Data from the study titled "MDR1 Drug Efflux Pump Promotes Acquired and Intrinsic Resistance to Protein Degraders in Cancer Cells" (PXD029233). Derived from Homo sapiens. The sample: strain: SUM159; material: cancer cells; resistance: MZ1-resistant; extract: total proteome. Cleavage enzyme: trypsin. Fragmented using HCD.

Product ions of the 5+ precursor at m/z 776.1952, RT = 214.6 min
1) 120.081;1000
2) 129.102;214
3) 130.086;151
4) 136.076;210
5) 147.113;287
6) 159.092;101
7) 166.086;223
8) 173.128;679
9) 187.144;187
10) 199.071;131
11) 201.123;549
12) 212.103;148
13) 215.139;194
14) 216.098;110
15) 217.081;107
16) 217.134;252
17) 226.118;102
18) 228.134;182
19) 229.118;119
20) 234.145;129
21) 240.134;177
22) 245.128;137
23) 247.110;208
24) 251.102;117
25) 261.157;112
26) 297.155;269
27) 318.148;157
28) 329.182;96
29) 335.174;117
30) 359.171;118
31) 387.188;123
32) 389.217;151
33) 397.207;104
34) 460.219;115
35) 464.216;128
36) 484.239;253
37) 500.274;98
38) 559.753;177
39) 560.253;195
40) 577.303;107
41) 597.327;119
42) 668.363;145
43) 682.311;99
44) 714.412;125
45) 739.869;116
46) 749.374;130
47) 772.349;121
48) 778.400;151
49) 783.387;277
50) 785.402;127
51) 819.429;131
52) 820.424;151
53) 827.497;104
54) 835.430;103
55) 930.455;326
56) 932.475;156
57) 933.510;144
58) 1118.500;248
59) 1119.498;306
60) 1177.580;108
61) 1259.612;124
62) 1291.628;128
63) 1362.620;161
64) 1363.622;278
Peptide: VM[Oxidation]AVDALASSHPLSTPASEINTPAQISELFDAISYSK (prob. 90%)
PTMs: oxidation on M2
Elemental formula: C170H270N42O59S
Bond coverage: 11 of 36
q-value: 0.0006
Protein: Aminopeptidase N (ANPEP, P15144)
Species: Homo sapiens
Neutral mass: 3875.940 Da
Order not fixed by the main ion series: V1-M2, V4-I26, S27-L29
Marked peaks:
ion	m/z
imm F	120.08
y1-H2O	129.10
y1-NH3	130.09
imm Y	136.08
y1	147.11
y2	234.15
b2	247.11
internal-PAQ	297.16
b3	318.15
internal-INT	329.18
internal-DAIS	387.19
y3	397.21
y4	484.24
y5	597.33
y6	668.36
b15-H2O^2+	739.87
y7	783.39
y8	930.46
y11	1259.61